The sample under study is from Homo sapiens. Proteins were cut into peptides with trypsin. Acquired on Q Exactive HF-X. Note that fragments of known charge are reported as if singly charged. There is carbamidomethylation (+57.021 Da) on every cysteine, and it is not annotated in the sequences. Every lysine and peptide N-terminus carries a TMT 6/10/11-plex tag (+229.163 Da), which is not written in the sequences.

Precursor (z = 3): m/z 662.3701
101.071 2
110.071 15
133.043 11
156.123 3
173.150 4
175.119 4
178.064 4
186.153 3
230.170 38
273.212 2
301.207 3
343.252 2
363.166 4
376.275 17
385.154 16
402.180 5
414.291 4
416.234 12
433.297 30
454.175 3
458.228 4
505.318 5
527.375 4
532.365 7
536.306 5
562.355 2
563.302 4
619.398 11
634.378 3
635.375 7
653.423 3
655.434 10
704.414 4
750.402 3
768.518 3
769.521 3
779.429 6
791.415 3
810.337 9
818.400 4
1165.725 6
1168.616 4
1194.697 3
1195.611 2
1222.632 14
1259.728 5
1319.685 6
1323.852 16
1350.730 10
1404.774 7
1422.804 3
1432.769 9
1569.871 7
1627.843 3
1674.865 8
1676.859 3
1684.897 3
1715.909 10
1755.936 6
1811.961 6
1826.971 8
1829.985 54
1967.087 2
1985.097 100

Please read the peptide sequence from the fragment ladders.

Neutral precursor mass: 1984.088 Da, from m/z 662.3701 at charge 3+.

y ions: C-terminus first, starting mass water plus a proton (19.018):
y1 376.275: +357.257 = K(+229.16)
y2 536.306: +160.031 = C(+57.02)
y3 635.375: +99.069 = V
y4 750.402: +115.027 = D
y6 1194.697: +444.295 = tentatively K(+229.16) + S, order unknown
y8 1422.804: +228.107 = tentatively D + L/I, or E + V, or M + P, order unknown
y9 1569.871: +147.067 = F
y10 1684.897: +115.026 = D
Subtracting the last y ion from MH+: 300.20 = A with the terminal +229.16

b ions in order from the N-terminus, measured from a proton (1.007):
b1 301.207: +300.200 = A with the terminal +229.16
b2 416.234: +115.027 = D
b3 563.302: +147.068 = F
b5 791.415: +228.113 = tentatively D + L/I, or E + V, or M + P, order unknown
b 1350.730: +559.315 = an unassigned stretch
Final b -> MH+ less water: 616.36 = an unassigned stretch

Reading, N- to C-terminus: ADF(228.113 Da)(444.295 Da)DVCK (unresolved stretches are given as masses).

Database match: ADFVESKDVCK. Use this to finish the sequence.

Gap 228.113 -> VE (228.111)
Gap 444.295 -> SK[TMT6plex] (444.290)
Its calculated mass is 1984.091 Da, and the precursor gives 1984.088.

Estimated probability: 0.99
Marked peaks: 133.043 [imm C(cam)], 230.170 [cleaved tag], 273.212 [a1], 301.207 [b1], 376.275 [y1], 416.234 [b2], 536.306 [y2], 563.302 [b3], 635.375 [y3], 750.402 [y4], 791.415 [b5], 1194.697 [y6], 1350.730 [b8], 1422.804 [y8], 1432.769 [b9-NH3], 1569.871 [y9], 1684.897 [y10], 1985.097 [parent]